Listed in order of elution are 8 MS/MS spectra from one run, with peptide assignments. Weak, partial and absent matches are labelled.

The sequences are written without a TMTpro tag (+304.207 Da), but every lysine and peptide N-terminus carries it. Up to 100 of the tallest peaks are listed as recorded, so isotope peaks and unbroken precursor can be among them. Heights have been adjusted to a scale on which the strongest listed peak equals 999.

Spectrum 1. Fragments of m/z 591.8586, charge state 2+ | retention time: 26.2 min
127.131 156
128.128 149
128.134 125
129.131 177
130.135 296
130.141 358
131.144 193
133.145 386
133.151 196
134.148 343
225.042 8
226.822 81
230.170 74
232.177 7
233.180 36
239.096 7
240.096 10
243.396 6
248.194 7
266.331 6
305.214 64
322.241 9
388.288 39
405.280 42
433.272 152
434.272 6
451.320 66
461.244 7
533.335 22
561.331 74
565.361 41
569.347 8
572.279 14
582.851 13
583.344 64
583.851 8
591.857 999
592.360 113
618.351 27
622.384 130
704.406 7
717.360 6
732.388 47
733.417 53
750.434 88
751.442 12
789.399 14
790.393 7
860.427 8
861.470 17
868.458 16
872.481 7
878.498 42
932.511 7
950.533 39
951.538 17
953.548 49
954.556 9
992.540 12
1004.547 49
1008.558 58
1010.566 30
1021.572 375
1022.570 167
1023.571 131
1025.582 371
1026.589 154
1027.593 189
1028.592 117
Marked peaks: nothing assigned
Shortlist: unknown

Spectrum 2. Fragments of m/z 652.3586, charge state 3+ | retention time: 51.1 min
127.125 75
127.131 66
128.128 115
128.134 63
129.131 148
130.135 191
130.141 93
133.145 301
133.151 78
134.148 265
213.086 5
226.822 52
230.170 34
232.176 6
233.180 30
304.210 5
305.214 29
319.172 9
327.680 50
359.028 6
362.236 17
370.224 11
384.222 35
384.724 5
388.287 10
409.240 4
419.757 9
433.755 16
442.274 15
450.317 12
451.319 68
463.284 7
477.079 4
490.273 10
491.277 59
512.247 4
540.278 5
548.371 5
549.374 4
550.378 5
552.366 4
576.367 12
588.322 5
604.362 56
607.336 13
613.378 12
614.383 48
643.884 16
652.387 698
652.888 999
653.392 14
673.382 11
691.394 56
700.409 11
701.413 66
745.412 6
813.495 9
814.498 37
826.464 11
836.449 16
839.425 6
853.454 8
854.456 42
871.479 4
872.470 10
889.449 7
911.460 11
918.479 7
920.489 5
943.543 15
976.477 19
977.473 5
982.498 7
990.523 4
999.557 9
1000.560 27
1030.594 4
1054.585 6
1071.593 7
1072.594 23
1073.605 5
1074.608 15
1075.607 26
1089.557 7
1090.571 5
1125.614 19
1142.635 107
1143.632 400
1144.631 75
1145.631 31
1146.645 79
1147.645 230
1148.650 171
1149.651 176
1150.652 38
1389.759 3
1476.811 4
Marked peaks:
133.15  reporter ion
134.15  reporter ion
130.14  reporter ion
129.13  reporter ion
128.13  reporter ion
130.14  reporter ion
133.15  reporter ion
127.13  reporter ion
127.13  reporter ion
128.13  reporter ion
327.68  b3^2
384.22  b4^2
305.21  tag ion
976.48  y9
433.76  b5^2
442.27  b1
889.45  y8
1089.56  y10
384.72  b4^2 13C
977.47  y9 13C
Shortlist:
- HPDLVISSQGSNQLR 70%
- something else 30%

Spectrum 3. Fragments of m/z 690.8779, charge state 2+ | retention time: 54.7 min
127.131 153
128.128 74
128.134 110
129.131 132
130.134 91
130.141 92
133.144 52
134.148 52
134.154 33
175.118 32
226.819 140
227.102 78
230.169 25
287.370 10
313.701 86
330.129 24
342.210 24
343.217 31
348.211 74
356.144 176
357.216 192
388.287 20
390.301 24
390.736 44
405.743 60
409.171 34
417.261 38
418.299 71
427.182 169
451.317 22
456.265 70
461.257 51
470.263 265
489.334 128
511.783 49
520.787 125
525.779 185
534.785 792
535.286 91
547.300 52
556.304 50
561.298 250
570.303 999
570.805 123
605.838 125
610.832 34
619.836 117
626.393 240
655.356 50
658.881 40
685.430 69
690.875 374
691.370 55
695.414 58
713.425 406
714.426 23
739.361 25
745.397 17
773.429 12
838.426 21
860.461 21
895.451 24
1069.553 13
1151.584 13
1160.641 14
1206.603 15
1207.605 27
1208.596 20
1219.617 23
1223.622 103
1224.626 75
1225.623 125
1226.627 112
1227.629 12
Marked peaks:
690.88  parent^2
127.13  reporter ion
129.13  reporter ion
128.13  reporter ion
130.14  reporter ion
130.13  reporter ion
128.13  reporter ion
134.15  reporter ion
133.14  reporter ion
134.15  reporter ion
175.12  y1
739.36  b4
895.45  b6
838.43  b5
860.46  y8
773.43  y7
Shortlist:
- SESMVGPLTR 80%
- something else 20%

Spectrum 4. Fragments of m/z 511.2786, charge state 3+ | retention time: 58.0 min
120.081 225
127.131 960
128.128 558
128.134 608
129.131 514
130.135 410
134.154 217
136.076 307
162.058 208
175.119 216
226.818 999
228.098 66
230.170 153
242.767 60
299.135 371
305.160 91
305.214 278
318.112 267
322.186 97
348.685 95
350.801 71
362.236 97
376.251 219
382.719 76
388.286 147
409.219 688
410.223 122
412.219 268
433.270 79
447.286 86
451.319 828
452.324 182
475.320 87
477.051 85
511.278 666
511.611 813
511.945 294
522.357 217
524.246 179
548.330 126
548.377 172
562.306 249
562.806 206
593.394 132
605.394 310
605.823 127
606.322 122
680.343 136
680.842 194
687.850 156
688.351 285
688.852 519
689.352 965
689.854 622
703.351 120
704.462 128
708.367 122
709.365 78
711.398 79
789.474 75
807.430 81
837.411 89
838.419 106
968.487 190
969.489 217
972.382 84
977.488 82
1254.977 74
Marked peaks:
127.13  reporter ion
511.61  parent^3 13C
409.22  y3
511.28  parent^3
128.13  reporter ion
128.13  reporter ion
129.13  reporter ion
130.14  reporter ion
136.08  imm(Y)
511.95  parent^3 13C2
305.21  tag ion
562.31  b7^2
120.08  imm(F)
376.25  b1
134.15  reporter ion
175.12  y1
562.81  b7^2 13C
524.25  y4
605.82  b8^2
708.37  y6
606.32  b8^2 13C
410.22  y3 13C
322.19  y2
305.16  y2-NH3
837.41  y7
807.43  b4-NH3
709.37  y6 13C
Shortlist:
- AYREALDSFR 95%
Calculated monoisotopic mass: 1530.8115 Da
Cleavages seen: 7 of 9
Order taken from the database: Y2-R3, A5-L6

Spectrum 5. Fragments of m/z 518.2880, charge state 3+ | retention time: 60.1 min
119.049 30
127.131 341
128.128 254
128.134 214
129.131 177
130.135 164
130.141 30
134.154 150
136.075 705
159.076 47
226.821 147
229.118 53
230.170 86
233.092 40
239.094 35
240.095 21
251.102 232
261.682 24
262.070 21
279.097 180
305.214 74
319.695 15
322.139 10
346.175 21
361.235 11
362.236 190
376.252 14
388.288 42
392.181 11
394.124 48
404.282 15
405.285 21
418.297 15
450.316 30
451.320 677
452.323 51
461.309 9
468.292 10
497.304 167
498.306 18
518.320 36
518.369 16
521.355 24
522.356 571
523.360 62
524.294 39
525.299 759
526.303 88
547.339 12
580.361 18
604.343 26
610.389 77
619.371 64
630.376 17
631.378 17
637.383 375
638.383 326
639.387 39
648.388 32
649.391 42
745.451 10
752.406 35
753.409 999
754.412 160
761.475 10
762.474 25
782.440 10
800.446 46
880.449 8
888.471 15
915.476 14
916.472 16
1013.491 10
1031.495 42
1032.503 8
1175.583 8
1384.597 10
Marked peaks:
753.41  b4
525.30  b2
136.08  imm(Y)
451.32  y1
522.36  y2
637.38  y3
127.13  reporter ion
128.13  reporter ion
251.10  DY-CO internal
128.13  reporter ion
362.24  b1
279.10  DY internal
129.13  reporter ion
497.30  a2
130.14  reporter ion
754.41  b4 13C
134.15  reporter ion
526.30  b2 13C
610.39  a3
305.21  tag ion
619.37  y3-H2O
523.36  y2 13C
229.12  LD internal
452.32  y1 13C
394.12  DYD internal
800.45  y4
1031.50  b6
130.14  reporter ion
261.68  y2^2
498.31  a2 13C
916.47  b5
888.47  a5
915.48  y5
392.18  YLD internal
782.44  y4-H2O
1013.49  b6-H2O
1032.50  b6 13C
Shortlist:
- GYLDYDAK 99%
Calculated monoisotopic mass: 1551.8430 Da
Cleavages seen: 7 of 7
Order taken from the database: none

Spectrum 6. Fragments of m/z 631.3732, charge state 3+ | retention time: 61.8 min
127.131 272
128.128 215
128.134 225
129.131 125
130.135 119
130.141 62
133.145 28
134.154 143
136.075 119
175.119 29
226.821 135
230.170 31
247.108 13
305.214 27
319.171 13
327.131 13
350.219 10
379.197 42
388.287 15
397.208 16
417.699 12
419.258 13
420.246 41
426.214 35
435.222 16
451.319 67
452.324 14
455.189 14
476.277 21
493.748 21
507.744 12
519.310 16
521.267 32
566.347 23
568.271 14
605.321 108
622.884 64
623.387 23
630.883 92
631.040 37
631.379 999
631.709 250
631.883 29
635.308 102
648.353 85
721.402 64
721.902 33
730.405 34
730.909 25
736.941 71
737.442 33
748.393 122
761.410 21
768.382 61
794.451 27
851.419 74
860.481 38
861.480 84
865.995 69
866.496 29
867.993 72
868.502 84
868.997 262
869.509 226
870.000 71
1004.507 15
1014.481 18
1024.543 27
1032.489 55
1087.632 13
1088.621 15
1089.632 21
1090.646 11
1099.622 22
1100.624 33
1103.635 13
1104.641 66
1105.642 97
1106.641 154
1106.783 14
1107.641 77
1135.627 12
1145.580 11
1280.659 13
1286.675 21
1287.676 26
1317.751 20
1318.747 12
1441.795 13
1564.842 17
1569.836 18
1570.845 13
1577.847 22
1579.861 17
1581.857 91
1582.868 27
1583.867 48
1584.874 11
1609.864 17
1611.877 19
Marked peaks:
631.38  parent^3
127.13  reporter ion
631.71  parent^3 13C
128.13  reporter ion
128.13  reporter ion
134.15  reporter ion
129.13  reporter ion
130.14  reporter ion
648.35  b3
736.94  y10^2
451.32  y1
721.40  b10^2
622.88  y8^2
130.14  reporter ion
420.25  b1
721.90  b10^2 13C
737.44  y10^2 13C
133.15  reporter ion
305.21  tag ion
623.39  y8^2 13C
566.35  y2
519.31  b2
452.32  y1 13C
1441.80  b10
Shortlist:
- DVEPIRQALDK 45%
- something else 55%
Probable co-eluting peptide: NGEYTYIINTTSGR (3+), giving y1 175.12, y3 319.17, b2 476.28, y5 521.27, b3 605.32, y6 635.31, y7 748.39, b4 768.38, y8 861.48, y9 1024.54, b6 1032.49, b7 1145.58

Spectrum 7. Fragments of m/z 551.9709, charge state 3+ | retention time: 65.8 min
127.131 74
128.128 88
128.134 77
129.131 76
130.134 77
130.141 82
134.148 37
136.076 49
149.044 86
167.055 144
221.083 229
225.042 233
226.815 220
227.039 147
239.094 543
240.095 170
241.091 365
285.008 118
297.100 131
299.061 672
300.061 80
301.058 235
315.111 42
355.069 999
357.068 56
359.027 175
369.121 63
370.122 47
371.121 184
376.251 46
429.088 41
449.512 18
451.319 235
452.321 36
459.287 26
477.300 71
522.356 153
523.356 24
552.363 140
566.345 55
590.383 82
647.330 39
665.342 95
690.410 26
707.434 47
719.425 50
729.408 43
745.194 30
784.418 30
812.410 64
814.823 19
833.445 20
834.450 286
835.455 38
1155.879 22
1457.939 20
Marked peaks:
451.32  y1
665.34  b4
128.13  reporter ion
130.14  reporter ion
130.13  reporter ion
128.13  reporter ion
129.13  reporter ion
127.13  reporter ion
812.41  b5
566.35  y2
136.08  imm(Y)
376.25  b1
729.41  y3
647.33  b4-H2O
134.15  reporter ion
452.32  y1 13C
784.42  a5
Shortlist:
- ADSSFLYDK 90%
Calculated monoisotopic mass: 1652.8907 Da
Cleavages seen: 6 of 8
Order taken from the database: D2-S4

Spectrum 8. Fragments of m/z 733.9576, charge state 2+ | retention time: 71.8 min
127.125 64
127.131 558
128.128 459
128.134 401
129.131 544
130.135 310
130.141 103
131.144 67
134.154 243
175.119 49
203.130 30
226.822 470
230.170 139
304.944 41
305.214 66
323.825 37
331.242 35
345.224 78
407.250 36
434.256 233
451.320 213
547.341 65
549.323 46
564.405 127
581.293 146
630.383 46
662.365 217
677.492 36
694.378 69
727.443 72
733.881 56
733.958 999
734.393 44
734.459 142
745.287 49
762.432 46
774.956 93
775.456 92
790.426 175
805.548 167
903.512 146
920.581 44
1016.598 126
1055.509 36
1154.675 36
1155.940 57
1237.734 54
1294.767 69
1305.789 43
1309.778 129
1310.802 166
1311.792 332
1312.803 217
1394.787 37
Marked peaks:
733.96  parent^2
127.13  reporter ion
129.13  reporter ion
128.13  reporter ion
128.13  reporter ion
130.14  reporter ion
134.15  reporter ion
434.26  b1
662.37  b3
451.32  y1
790.43  b4
805.55  y4
903.51  b5
734.46  parent^2 13C
564.41  y2
1016.60  b6
130.14  reporter ion
131.14  reporter ion
305.21  tag ion
547.34  b2
127.13  reporter ion
762.43  a4
920.58  y5
677.49  y3
Shortlist:
- EIDQILK 95%
Calculated monoisotopic mass: 1465.9001 Da
Cleavages seen: 6 of 6
Order taken from the database: none

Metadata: Proteolysis was carried out with trypsin. Mass spectrometer used: Orbitrap Fusion Lumos.